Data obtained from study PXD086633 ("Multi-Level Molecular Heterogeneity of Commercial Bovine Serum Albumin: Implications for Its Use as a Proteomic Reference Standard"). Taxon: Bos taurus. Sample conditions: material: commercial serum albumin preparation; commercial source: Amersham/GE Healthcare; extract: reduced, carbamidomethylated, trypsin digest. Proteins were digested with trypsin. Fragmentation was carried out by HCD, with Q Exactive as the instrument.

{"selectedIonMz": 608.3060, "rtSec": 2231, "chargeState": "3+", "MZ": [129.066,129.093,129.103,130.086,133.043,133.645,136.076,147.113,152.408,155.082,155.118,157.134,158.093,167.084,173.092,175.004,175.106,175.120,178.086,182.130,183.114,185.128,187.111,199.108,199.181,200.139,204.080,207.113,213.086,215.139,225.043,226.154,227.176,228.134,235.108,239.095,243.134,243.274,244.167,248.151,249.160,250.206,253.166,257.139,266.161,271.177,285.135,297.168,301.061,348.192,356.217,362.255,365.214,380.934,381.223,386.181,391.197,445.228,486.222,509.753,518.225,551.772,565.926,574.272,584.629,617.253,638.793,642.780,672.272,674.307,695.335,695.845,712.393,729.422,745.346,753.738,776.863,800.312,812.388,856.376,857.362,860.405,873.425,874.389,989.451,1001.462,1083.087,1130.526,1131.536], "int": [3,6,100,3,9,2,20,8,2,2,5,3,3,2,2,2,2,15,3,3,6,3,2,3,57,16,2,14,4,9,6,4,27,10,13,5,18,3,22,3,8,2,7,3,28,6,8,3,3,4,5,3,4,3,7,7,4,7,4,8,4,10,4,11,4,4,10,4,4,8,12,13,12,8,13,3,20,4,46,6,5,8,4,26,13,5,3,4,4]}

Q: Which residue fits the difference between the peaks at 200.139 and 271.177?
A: The gap comes to 71.038. The residue that fits is alanine (A), residue mass 71.037.

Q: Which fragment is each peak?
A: 175.120 y1 +R, 729.422 y6, 365.214 y6²⁺, 445.228 y7²⁺ +C(+57.02), 509.753 y8²⁺ +E, 574.272 y9²⁺ +E, 638.793 y10²⁺ +E, 695.335 y11²⁺ +L, 776.863 y12²⁺ +Y, 812.388 y13²⁺ +A, 584.629 y14³⁺ +K, 200.139 b2 +AK, 271.177 b3 +A, 158.093 y1-NH3, 712.393 y6-NH3, 1001.462 y8-NH3, 182.130 b2-H2O, 183.114 b2-NH3, 253.166 b3-H2O, 348.192 internal AYL, 133.043 immonium C(cam), 136.076 immonium Y

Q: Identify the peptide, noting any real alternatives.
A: AKAYLEEEC(+57.02)PGMLRR (confident)